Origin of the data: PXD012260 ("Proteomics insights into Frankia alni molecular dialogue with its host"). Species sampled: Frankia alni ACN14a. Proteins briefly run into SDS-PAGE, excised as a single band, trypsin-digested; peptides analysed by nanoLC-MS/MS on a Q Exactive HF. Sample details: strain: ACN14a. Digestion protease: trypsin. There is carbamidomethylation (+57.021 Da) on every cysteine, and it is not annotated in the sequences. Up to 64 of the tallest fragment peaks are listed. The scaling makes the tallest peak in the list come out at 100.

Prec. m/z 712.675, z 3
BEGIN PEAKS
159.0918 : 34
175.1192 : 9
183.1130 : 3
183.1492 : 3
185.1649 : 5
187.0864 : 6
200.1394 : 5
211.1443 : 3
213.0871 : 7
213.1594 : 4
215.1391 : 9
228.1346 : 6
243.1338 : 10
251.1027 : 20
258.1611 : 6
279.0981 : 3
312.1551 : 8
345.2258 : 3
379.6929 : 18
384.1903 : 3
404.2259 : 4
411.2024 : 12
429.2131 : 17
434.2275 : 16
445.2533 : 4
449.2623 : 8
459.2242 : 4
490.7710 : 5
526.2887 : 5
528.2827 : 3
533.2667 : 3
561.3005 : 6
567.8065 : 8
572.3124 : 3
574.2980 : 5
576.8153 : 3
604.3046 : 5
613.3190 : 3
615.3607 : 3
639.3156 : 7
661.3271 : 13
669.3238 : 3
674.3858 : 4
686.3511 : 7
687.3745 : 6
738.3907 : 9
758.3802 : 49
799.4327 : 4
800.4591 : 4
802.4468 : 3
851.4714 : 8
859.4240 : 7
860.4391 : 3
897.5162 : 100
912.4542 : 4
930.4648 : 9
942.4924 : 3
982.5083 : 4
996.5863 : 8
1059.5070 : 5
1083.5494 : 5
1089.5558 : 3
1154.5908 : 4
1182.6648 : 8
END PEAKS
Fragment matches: 175.1192: y1 +R, 404.2259: y4 +SAA, 533.2667: y5 +E, 604.3046: y6 +A, 661.3271: y7 +G, 758.3802: y8 +P, 379.6929: y8++, 859.4240: y9 +T, 930.4648: y10 +A, 1059.5070: y11 +E, 279.0981: b2 +DY, 912.4542: y10-H2O, 1154.5908: y12-H2O, 251.1027: a2, 312.1551: internal PDV, 459.2242: internal PDVF, 572.3124: internal PDVFL, 686.3511: internal PDVFLN
Sequences that fit:
1. DYPDVFLNLEATPGAESAAR, 90%
PTMs: none; Molecular formula: C94H142N24O33; Share of listed intensity explained: 31%; Backbone bonds with an ion: 10 of 19; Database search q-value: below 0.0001
Apparently also in the isolation window: VLYIGVSEWSAEQITDAVR (3+, m/z 712.70): 213.1594: b2, 345.2258: y3, 561.3005: y5, 674.3858: y6, 802.4468: y7, 1089.5558: y10